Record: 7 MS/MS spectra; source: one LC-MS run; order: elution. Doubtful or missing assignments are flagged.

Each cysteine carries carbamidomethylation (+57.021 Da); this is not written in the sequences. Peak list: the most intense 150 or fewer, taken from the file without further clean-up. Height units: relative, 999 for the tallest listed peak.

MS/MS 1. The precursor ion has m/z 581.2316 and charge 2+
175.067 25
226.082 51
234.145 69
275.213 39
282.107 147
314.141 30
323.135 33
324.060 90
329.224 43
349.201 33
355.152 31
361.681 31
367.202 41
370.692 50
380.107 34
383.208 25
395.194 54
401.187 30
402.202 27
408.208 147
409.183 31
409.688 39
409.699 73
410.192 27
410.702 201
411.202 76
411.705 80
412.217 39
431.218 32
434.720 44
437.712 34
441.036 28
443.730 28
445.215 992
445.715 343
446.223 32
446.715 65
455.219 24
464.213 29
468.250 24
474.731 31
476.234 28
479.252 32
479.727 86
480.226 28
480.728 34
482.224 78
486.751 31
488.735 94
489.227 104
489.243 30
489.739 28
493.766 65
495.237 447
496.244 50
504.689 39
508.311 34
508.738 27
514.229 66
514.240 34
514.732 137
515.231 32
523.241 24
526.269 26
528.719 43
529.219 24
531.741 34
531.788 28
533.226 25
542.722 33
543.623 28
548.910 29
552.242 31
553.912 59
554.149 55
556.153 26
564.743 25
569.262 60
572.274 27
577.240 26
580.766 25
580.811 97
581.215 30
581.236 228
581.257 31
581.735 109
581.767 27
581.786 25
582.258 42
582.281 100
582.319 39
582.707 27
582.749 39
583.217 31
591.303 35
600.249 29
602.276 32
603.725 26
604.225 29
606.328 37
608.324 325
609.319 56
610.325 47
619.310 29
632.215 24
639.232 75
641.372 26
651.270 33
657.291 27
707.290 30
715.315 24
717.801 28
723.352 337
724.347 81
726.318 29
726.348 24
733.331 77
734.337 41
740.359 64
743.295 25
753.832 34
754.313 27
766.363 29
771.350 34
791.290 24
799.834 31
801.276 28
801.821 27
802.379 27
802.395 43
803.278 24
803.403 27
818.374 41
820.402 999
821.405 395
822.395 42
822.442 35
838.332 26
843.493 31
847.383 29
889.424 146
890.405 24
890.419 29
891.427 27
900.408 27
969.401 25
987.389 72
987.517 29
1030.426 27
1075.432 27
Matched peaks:
234.145,y2
408.208,y4
495.237,y5
608.324,y6
723.352,y7
820.402,y8
410.702,y8^2+
987.389,y9
554.149,b5
591.303,y6-NH3
802.395,y8-H2O
889.424,y9-H3PO4
969.401,y9-H2O
445.215,y9-H3PO4^2+
488.735,y10-H3PO4^2+
528.719,y10-H2O^2+
324.060,b3-H2O
569.262,b6-H3PO4
581.236,parent^2+
411.202,y8^2+ iso1
411.705,y8^2+ iso2
445.715,y9-H3PO4^2+ iso1
496.244,y5 iso1
529.219,y10-H2O^2+ iso1
581.735,parent^2+ iso1
803.403,y8-H2O iso1
821.405,y8 iso1
Top hit: SSS[+79.9663]PDLSSSSK, 99%
Calculated monoisotopic mass: 1160.4598 Da
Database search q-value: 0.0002

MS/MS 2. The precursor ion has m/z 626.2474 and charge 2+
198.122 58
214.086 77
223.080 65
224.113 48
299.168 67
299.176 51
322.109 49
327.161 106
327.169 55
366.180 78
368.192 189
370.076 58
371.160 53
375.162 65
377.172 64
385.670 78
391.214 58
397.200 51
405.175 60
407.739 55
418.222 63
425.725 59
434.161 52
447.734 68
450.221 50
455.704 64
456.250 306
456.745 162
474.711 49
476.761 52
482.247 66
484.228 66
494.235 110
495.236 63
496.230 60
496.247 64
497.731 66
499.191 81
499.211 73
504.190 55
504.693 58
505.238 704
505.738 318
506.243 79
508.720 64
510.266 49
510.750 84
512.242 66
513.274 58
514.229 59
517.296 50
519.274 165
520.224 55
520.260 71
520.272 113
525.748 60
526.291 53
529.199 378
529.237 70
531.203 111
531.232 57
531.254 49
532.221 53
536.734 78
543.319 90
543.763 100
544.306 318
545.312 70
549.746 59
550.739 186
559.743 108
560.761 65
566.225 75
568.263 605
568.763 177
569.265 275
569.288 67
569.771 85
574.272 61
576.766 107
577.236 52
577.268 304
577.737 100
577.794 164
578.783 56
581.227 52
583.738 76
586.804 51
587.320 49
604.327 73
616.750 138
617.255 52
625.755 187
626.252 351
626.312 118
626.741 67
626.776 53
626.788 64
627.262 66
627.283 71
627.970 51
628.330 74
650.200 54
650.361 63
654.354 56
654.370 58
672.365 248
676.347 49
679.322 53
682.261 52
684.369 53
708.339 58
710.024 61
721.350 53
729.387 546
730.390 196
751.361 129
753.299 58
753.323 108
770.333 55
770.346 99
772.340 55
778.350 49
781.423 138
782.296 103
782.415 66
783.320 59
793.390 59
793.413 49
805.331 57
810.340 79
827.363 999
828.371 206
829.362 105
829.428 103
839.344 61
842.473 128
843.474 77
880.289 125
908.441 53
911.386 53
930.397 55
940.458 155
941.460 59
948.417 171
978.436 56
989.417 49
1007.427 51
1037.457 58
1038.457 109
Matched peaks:
529.199,y5
770.346,y7
385.670,y7^2+
827.363,y8
940.458,y9
810.340,b8
544.306,y6-H3PO4
672.365,y7-H3PO4
753.323,y7-NH3
729.387,y8-H3PO4
405.175,y8-H2O^2+
842.473,y9-H3PO4
505.238,y10-H3PO4^2+
214.086,b3-H3PO4
327.169,b4-H3PO4
512.242,b6-H3PO4
1007.427,b11-H3PO4
577.268,parent-H3PO4^2+
626.252,parent^2+
505.738,y10-H3PO4^2+ iso1
506.243,y10-H3PO4^2+ iso2
545.312,y6-H3PO4 iso1
730.390,y8-H3PO4 iso1
828.371,y8 iso1
843.474,y9-H3PO4 iso1
941.460,y9 iso1
Top hit: GSS[+79.9663]LGQISGAS[+79.9663]K, 50%; or GSS[+79.9663]LGQIS[+79.9663]GASK, 30%; or GS[+79.9663]SLGQISGAS[+79.9663]K, 10%; or GS[+79.9663]SLGQIS[+79.9663]GASK, 10%

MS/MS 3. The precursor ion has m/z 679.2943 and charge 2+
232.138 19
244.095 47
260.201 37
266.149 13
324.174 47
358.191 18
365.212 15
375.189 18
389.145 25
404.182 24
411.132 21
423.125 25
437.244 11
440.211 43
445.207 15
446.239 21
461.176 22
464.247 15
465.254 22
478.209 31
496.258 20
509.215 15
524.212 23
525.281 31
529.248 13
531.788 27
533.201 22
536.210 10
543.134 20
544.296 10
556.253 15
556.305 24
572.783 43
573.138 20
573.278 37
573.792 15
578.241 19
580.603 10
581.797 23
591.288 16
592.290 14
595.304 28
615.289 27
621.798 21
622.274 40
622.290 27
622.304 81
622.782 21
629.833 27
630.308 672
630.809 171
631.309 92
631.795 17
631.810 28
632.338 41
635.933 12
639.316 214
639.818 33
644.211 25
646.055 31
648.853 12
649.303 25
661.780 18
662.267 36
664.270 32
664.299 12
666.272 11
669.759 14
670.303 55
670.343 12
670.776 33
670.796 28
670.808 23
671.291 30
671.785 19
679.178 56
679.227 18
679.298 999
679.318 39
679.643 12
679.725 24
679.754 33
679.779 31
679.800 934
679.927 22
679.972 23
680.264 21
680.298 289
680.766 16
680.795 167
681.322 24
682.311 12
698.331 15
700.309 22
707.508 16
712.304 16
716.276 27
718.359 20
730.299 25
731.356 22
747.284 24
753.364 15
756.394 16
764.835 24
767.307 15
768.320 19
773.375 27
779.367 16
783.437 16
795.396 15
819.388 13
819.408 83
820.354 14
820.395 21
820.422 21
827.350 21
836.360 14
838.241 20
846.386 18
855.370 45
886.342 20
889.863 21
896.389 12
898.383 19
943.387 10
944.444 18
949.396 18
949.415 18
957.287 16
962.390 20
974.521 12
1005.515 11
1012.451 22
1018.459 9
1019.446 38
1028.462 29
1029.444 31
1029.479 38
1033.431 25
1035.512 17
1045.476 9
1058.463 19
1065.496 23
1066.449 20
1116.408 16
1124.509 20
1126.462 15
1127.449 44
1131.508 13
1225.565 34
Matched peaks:
232.138,y2
478.209,y4
591.288,y5
819.408,y7
767.307,b6
1126.462,b9
461.176,y4-NH3
573.278,y5-H2O
1028.462,b9-H3PO4
630.308,parent-H3PO4^2+
670.303,parent-H2O^2+
670.796,parent-NH3^2+
679.298,parent^2+
630.809,parent-H3PO4^2+ iso1
631.309,parent-H3PO4^2+ iso2
631.810,parent-H3PO4^2+ iso3
Top hit: RS[+79.9663]NTLDIMDGR, 50%; or RSNT[+79.9663]LDIMDGR, 35%

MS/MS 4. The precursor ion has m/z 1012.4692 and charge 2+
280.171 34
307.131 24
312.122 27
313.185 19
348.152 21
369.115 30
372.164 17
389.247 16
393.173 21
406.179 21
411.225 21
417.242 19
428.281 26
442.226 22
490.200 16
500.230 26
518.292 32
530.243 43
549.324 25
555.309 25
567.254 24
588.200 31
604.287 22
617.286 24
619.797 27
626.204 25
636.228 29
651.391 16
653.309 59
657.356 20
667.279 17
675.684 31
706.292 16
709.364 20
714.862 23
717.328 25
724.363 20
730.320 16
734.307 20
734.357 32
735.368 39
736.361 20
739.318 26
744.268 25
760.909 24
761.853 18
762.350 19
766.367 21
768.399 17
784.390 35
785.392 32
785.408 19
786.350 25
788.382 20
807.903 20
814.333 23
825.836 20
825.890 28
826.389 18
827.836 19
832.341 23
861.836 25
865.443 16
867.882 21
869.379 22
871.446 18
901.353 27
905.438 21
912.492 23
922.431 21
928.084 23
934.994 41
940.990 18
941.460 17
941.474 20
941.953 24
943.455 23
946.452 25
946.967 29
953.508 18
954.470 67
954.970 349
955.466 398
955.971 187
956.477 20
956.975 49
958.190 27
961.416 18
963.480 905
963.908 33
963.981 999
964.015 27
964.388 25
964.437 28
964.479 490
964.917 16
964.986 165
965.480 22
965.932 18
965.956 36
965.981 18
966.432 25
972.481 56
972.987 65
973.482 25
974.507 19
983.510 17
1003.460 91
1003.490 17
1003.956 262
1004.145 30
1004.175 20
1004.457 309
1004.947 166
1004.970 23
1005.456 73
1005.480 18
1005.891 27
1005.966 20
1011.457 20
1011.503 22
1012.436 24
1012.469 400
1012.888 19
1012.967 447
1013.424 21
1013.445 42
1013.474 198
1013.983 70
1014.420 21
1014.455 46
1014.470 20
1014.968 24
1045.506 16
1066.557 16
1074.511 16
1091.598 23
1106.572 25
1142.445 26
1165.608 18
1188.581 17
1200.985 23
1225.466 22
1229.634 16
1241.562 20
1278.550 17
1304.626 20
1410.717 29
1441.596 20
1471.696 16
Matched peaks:
389.247,y3
518.292,y4
734.357,y6
901.353,y7
1014.455,y8
784.390,b6
717.328,y6-NH3
1045.506,y9-H3PO4
766.367,b6-H2O
825.890,b14-H3PO4^2+
963.480,parent-H3PO4^2+
1003.460,parent-H2O^2+
1003.956,parent-NH3^2+
1012.469,parent^2+
500.230,internal LQEE
636.228,internal PELS[+79.9663]E
785.392,b6 iso1
826.389,b14-H3PO4^2+ iso1
963.981,parent-H3PO4^2+ iso1
1004.457,parent-NH3^2+ iso1
1012.967,parent^2+ iso1
1013.474,parent^2+ iso2
1013.983,parent^2+ iso3
Top hit: QLQEERPELS[+79.9663]ESELTR, 60%; or QLQEERPELSES[+79.9663]ELTR, 25%

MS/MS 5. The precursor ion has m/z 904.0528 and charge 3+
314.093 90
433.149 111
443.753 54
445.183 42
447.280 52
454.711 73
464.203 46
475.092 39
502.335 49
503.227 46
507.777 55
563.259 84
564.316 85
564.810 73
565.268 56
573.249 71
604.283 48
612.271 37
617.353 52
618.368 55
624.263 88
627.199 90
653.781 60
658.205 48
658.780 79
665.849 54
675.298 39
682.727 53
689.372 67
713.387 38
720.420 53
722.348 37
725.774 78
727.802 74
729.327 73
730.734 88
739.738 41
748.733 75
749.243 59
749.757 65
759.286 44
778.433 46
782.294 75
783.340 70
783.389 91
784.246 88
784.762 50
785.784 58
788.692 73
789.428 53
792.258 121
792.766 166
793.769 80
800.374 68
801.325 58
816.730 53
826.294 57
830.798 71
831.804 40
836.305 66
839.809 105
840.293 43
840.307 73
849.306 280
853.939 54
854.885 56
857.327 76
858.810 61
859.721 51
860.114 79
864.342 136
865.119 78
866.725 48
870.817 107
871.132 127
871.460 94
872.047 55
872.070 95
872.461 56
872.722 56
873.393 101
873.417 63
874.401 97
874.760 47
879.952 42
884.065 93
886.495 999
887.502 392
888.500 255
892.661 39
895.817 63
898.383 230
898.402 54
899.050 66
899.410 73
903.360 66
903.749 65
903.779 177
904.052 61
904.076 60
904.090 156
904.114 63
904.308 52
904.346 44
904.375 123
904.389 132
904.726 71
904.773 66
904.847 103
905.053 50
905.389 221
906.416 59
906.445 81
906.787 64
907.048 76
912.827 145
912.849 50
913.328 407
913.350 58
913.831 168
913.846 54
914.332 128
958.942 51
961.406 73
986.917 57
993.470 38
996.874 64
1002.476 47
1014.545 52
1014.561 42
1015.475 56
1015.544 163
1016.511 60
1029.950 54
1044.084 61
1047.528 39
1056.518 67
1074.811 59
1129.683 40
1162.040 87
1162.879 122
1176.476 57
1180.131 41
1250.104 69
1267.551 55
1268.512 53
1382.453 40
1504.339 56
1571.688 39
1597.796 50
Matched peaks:
502.335,y4
617.353,y5
789.428,y7
886.495,y8
443.753,y8^2+
1014.545,y9
507.777,y9^2+
564.316,y10^2+
748.733,b13^2+
792.258,b14^2+
912.827,b16^2+
996.874,b18^2+
1268.512,b23^2+
314.093,b3-H2O
739.738,b13-H2O^2+
839.809,b15-H2O^2+
898.383,parent-NH3^3+
904.052,parent^3+
433.149,internal TEDS
792.766,b14^2+ iso1
840.307,b15-H2O^2+ iso1
887.502,y8 iso1
888.500,y8 iso2
Top hit: ESDMEHS[+79.9663]PSATEDSLQPATDLLTR, 45%; or ESDMEHSPS[+79.9663]ATEDSLQPATDLLTR, 20%; or ESDMEHSPSATEDS[+79.9663]LQPATDLLTR, 10%; or ES[+79.9663]DMEHSPSATEDSLQPATDLLTR, 5%

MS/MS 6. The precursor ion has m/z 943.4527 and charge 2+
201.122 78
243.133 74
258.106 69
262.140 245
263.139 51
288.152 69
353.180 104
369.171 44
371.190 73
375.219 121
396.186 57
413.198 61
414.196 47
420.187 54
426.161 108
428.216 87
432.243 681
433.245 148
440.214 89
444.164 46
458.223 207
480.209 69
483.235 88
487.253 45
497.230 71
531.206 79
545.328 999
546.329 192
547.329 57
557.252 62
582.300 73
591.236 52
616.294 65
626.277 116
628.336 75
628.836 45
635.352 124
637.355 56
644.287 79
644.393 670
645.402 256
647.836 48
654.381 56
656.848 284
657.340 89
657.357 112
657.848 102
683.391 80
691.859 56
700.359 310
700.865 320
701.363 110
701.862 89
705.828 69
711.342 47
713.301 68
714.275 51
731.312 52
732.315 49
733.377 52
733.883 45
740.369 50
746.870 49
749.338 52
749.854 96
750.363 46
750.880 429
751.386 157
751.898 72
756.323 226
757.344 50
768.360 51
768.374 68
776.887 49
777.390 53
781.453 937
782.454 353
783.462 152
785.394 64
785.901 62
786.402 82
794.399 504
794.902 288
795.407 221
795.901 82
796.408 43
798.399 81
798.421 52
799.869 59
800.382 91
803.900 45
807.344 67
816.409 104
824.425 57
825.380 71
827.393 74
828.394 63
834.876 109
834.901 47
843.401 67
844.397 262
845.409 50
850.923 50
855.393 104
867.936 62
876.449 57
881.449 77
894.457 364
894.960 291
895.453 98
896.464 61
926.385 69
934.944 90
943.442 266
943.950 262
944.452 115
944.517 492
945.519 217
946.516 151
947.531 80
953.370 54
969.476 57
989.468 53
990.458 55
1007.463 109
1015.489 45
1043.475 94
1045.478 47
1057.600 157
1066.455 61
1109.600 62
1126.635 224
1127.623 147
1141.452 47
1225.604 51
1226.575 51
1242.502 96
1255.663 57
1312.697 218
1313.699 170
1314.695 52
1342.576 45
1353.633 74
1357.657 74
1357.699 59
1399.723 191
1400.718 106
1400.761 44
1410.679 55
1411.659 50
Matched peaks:
262.140,y2
375.219,y3
432.243,y4
545.328,y5
644.393,y6
781.453,y7
1057.600,y9
1353.633,y11
1410.679,y12
705.828,y12^2+
749.338,y13^2+
799.869,y14^2+
843.401,y15^2+
201.122,b2
288.152,b3
1242.502,b11
1126.635,y10-H3PO4
1255.663,y11-H3PO4
628.336,y11-H3PO4^2+
1312.697,y12-H3PO4
656.848,y12-H3PO4^2+
1399.723,y13-H3PO4
700.359,y13-H3PO4^2+
750.880,y14-H3PO4^2+
794.399,y15-H3PO4^2+
834.876,y15-NH3^2+
371.190,b4-H2O
458.223,b5-H2O
644.287,b7-H2O
731.312,b8-H3PO4
844.397,b9-H3PO4
1007.463,b10-H3PO4
894.457,parent-H3PO4^2+
934.944,parent-NH3^2+
943.442,parent^2+
433.245,y4 iso1
546.329,y5 iso1
547.329,y5 iso2
628.836,y11-H3PO4^2+ iso1
700.865,y13-H3PO4^2+ iso1
701.363,y13-H3PO4^2+ iso2
701.862,y13-H3PO4^2+ iso3
732.315,b8-H3PO4 iso1
751.386,y14-H3PO4^2+ iso1
782.454,y7 iso1
783.462,y7 iso2
794.902,y15-H3PO4^2+ iso1
795.407,y15-H3PO4^2+ iso2
894.960,parent-H3PO4^2+ iso1
943.950,parent^2+ iso1
944.452,parent^2+ iso2
1313.699,y12-H3PO4 iso1
1314.695,y12-H3PO4 iso2
1400.718,y13-H3PO4 iso1
Top hit: SLSTSGES[+79.9663]LYHVLGLDK, 99%
Calculated monoisotopic mass: 1884.8870 Da
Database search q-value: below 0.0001

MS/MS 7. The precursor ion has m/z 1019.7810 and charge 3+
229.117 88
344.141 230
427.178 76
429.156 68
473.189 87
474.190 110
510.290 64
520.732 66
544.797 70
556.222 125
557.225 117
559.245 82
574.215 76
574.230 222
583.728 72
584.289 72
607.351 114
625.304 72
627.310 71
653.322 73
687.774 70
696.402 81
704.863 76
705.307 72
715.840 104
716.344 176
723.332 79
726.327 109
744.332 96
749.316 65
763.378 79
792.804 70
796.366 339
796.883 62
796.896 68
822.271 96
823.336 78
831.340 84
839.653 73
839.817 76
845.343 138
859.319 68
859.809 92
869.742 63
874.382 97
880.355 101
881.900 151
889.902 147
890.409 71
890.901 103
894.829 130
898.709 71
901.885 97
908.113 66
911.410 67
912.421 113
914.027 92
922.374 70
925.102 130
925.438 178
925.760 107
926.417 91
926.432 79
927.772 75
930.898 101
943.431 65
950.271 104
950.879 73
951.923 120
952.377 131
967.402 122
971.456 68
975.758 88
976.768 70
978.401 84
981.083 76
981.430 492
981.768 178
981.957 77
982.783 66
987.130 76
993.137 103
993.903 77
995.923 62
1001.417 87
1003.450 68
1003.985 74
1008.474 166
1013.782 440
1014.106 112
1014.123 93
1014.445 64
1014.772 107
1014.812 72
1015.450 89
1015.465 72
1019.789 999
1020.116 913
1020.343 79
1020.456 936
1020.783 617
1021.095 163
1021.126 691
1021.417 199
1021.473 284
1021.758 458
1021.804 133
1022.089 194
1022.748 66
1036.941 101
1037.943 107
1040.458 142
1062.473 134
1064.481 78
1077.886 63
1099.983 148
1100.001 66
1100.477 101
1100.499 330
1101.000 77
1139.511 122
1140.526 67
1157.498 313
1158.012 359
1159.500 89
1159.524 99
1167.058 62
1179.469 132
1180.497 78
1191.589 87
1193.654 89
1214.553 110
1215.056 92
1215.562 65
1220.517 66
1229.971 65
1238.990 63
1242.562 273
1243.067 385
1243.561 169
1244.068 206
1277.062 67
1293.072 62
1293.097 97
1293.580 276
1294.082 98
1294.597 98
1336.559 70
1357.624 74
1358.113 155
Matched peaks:
687.774,y12^2+
1099.983,y20^2+
1157.498,y21^2+
1242.562,y23^2+
1293.097,y24^2+
1357.624,y25^2+
976.768,y27^3+
344.141,b3
473.189,b4
574.230,b5
744.332,b7
1015.465,y10-H3PO4
556.222,b5-H2O
726.327,b7-H2O
716.344,a7
987.130,parent-H3PO4^3+
1013.782,parent-H2O^3+
1019.789,parent^3+
429.156,internal PDSE
1014.123,parent-H2O^3+ iso1
1020.116,parent^3+ iso1
1020.456,parent^3+ iso2
1020.783,parent^3+ iso3
1100.477,y20^2+ iso1
1243.067,y23^2+ iso1
1243.561,y23^2+ iso2
1244.068,y23^2+ iso3
Top hit: EDVETGLDPLSLLATECTGGKT[+79.9663]PDSEDK, 60%; or EDVETGLDPLSLLATECTGGKTPDS[+79.9663]EDK, 25%

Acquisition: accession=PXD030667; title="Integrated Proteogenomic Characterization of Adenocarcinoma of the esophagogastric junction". The sample under study is from Homo sapiens. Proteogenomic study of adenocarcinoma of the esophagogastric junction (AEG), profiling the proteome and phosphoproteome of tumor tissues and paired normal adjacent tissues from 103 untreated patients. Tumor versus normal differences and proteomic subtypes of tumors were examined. Protease for the digest: trypsin. Source instrument: autoflex.